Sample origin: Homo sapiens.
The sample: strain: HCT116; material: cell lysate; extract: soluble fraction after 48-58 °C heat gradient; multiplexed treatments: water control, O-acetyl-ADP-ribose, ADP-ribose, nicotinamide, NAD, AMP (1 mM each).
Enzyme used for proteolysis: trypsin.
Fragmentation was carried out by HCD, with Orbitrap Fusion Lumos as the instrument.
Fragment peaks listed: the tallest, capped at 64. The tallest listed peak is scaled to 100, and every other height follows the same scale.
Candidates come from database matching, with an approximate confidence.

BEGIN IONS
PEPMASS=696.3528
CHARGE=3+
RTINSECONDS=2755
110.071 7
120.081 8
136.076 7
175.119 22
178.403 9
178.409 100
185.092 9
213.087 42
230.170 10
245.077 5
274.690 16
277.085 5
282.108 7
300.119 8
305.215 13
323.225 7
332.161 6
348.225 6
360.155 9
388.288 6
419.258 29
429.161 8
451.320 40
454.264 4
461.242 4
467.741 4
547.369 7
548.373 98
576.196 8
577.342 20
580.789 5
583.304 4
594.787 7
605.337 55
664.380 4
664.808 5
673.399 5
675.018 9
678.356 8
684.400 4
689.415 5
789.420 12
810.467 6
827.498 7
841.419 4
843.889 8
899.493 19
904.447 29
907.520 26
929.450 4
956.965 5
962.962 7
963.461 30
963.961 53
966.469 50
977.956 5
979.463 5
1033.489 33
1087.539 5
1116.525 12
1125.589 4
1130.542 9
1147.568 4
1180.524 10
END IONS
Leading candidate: [TMTpro]-NWPSDEM[Oxidation]PDFPK[TMTpro]
Assignment confidence: 0.99
Alternatives: n/a
Elemental formula: C82[13C]14H141N17[15N]4O28S | Theoretical neutral mass: 2086.0327 Da | Intensity explained: 54% | Organism: Homo sapiens | Stretches of unproven order: P3-S4
Annotated peaks:
Imm-F	120.081
internal PS	185.092
internal PD	213.087
internal DE	245.077
y2(2+)	274.690
internal EM[Oxidation]	277.085
internal PSD-H2O	282.108
internal PSD	300.119
tag ion	305.215
y3(2+)	348.225
internal PDF	360.155
b1	419.258
internal PSDE	429.161
y1	451.320
y5(2+)	454.264
y2	548.373
internal PSDEM[Oxidation]	576.196
a2	577.342
b2	605.337
precursor-CH4SO(3+)	675.018
b4	789.420
y4	810.467
b5	904.447
y5	907.520
b6	1033.489
b7-CH4SO	1116.525
b7	1180.524